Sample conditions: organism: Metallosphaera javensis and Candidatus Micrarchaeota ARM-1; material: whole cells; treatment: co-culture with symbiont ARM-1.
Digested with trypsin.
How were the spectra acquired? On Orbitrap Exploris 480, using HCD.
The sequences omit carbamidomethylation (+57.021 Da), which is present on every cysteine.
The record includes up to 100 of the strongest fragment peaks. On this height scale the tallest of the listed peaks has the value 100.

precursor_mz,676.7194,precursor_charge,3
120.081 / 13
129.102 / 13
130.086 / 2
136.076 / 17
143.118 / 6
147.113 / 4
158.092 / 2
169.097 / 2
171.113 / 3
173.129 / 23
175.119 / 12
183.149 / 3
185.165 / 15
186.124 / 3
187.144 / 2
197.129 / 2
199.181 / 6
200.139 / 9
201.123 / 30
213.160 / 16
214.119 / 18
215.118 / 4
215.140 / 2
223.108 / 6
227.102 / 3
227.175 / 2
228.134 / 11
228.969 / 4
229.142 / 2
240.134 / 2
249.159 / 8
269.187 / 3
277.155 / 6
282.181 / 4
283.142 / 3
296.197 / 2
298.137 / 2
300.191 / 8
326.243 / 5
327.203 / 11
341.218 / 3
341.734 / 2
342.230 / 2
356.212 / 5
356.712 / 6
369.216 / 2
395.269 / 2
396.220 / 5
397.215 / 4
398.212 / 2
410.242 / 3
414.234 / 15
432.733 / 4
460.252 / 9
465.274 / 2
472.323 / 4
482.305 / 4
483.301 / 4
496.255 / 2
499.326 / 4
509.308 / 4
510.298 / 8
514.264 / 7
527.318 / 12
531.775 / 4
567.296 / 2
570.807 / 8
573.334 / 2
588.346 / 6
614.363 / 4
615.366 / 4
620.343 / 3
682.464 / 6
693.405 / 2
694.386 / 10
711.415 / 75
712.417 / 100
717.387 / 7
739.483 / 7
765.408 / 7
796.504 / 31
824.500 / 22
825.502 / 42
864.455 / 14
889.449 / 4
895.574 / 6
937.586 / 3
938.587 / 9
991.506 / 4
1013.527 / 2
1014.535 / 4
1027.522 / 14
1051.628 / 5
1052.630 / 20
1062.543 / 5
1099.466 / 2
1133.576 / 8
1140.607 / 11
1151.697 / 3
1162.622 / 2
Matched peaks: {"y1": 175.119, "y4": 472.323, "y6": 682.464, "y6^2": 341.734, "y7": 739.483, "y8": 796.504, "y9": 895.574, "b2": 171.113, "b8": 765.408, "b10": 991.506, "b10^2": 496.255, "b11": 1062.543, "b11^2": 531.775, "b12": 1133.576, "b12^2": 567.296, "y1-NH3": 158.092, "a2": 143.118}
Peptide: GLMVGHVAPEAAVGGPIALIR 90%
Mods: none
Calculated monoisotopic mass: 2027.1350 Da
Error: +0.7 ppm
Observed mass: 2027.136 Da
Apparently also in the isolation window: SLVNIIPPASALR, 2+, precursor 675.91. Ions: b2 201.123, b3 300.191, b4 414.234, b5 527.318, y6 614.363, y7 711.415, y8 824.500, y9 937.586, y10 1051.628